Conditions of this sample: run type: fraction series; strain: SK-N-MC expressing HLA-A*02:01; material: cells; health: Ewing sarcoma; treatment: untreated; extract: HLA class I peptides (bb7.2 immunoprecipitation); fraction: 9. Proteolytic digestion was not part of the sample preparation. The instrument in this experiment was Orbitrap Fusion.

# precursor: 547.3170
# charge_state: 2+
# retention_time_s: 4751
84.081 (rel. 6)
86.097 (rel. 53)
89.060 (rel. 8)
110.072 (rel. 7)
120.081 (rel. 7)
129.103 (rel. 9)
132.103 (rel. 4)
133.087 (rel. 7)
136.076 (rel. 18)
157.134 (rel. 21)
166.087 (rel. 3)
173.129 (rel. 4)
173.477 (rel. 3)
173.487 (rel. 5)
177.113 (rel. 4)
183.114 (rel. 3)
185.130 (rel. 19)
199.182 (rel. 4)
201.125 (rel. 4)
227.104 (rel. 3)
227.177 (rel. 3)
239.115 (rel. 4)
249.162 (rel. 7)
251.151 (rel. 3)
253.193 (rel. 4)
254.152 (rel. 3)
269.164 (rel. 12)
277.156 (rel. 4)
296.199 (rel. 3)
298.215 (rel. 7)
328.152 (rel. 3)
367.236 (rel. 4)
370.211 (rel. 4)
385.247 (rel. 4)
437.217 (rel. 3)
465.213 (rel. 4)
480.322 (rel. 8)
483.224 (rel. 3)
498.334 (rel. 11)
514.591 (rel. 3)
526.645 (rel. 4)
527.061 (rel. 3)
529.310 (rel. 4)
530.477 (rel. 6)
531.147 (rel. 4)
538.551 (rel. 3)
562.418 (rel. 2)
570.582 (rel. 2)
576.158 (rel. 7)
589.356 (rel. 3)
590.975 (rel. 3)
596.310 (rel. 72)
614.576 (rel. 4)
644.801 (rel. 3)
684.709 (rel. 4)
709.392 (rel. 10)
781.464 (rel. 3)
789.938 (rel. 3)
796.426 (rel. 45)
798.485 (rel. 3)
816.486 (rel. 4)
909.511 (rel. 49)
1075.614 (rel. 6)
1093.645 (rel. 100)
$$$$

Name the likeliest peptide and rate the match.
ALLSLPETHL
Chance of being right: 99%

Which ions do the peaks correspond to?
y1 132.103; y2 269.164; y3 370.211; y5 596.310; y6 709.392; y7 796.426; y8 909.511; b2 185.130; b3 298.215; b4 385.247; b5 498.334; y2-H2O 251.151; b4-H2O 367.236; b5-H2O 480.322; a2 157.134; internal-LS-CO 173.129; internal-LS-H2O 183.114; internal-LL-CO 199.182; internal-LS 201.125; internal-PE 227.104; internal-LL 227.177; internal-TH 239.115; internal-PET 328.152; internal-PETH 465.213; imm L/I 86.097; imm H 110.072

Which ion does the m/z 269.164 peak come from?
m/z 269.164 = y2; the last 2 residues (HL), charge 1+.

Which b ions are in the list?
b2, b3, b4 and b5.

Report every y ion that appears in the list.
y1, y2, y3, y5, y6, y7 and y8.